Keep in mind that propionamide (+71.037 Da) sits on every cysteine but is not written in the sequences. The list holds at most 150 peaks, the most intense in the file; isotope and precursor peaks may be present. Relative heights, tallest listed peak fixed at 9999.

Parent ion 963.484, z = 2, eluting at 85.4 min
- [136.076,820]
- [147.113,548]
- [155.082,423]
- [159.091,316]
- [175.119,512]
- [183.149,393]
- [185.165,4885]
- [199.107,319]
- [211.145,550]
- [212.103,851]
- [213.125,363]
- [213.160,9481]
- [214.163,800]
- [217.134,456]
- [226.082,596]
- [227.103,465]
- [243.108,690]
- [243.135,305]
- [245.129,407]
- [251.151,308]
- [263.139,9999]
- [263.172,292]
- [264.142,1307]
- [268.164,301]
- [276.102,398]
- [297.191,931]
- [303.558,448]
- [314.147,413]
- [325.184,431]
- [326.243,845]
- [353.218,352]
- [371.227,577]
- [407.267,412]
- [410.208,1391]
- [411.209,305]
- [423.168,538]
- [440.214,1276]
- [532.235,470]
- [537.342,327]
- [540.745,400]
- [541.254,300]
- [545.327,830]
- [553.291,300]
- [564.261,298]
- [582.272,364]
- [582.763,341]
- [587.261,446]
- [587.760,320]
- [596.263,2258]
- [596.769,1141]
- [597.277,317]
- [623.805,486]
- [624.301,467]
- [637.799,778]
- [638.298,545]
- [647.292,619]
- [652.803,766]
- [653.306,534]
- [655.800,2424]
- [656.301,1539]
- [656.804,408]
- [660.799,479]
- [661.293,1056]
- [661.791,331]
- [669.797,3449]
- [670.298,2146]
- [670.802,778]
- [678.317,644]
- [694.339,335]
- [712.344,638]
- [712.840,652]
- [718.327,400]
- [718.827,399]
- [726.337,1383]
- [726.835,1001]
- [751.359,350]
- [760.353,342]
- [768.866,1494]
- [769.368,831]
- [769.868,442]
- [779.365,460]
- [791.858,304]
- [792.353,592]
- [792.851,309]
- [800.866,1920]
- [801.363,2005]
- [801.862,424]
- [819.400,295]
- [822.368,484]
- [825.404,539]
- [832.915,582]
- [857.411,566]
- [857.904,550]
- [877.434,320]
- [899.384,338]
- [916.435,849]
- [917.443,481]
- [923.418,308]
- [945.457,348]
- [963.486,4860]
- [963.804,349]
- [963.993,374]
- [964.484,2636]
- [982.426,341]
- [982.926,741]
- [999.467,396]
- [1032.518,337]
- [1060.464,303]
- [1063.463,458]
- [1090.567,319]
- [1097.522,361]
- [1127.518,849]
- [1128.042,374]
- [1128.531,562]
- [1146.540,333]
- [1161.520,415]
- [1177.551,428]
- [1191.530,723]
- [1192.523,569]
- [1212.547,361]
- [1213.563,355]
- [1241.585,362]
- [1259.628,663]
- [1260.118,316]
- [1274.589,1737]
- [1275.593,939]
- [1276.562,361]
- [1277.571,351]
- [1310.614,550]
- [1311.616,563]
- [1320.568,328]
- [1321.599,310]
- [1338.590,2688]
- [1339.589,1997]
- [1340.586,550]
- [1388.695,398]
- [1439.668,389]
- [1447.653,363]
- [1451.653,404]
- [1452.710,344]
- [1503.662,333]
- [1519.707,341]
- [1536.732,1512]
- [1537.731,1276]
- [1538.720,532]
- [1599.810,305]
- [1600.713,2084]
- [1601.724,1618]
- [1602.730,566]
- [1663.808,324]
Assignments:
m/z 185.165: a2
m/z 212.103: int(PGG)
m/z 213.160: b2
m/z 214.163: b2 M+1
m/z 245.129: y2-18
m/z 263.139: y2
m/z 264.142: y2 M+1
m/z 268.164: int(LPG)
m/z 325.184: int(LPGG)
m/z 326.243: b3
m/z 410.208: y3
m/z 411.209: y3 M+1
m/z 423.168: int(M[+15.9949]QF)
m/z 440.214: int(PGGID)
m/z 537.342: b6
m/z 768.866: y14-64^2
m/z 769.368: y14-64^2 M+1
m/z 769.868: y14-64^2 M+2
m/z 791.858: y14-18^2
m/z 792.353: y14-17^2
m/z 792.851: y14-17^2 M+1
m/z 800.866: y14^2
m/z 801.363: y14^2 M+1
m/z 801.862: y14^2 M+2
m/z 822.368: y6
m/z 825.404: y15-64^2
m/z 857.411: y15^2
m/z 923.418: y7
m/z 963.486: parent^2
m/z 963.993: parent^2 M+1
m/z 1060.464: y8
m/z 1097.522: y9-64
m/z 1161.520: y9
m/z 1212.547: y10-64
m/z 1276.562: y10
m/z 1277.571: y10 M+1
m/z 1388.695: b13
m/z 1439.668: y13-64
m/z 1503.662: y13
m/z 1536.732: y14-64
m/z 1537.731: y14-64 M+1
m/z 1600.713: y14
m/z 1601.724: y14 M+1
m/z 1602.730: y14 M+2
m/z 1663.808: b15
What it could be:
- LVLPGGIDTHTHM[+15.9949]QFPF [good]
Modifications: oxidation on M13
Formula: C89H132N22O24S
Calculated mass: 1924.9506 Da
Matched intensity: 46%
Backbone bonds with an ion: 12 of 16
Source protein: Dihydropyrimidinase (DPYS, E1BFN6)
Position in protein: 95-111
Organism: Bos taurus
Order taken from the database: L1-V2, H12-M13, P16-F17

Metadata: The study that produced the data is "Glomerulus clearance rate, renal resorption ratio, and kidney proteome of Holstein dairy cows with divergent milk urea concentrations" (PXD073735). Biological source: Bos taurus. Conditions of this sample: strain: German Holstein; material: kidney cortex and medulla; medium: total mixed ration, 15% crude protein. The digest was prepared with trypsin. MS/MS acquired on Q Exactive HF.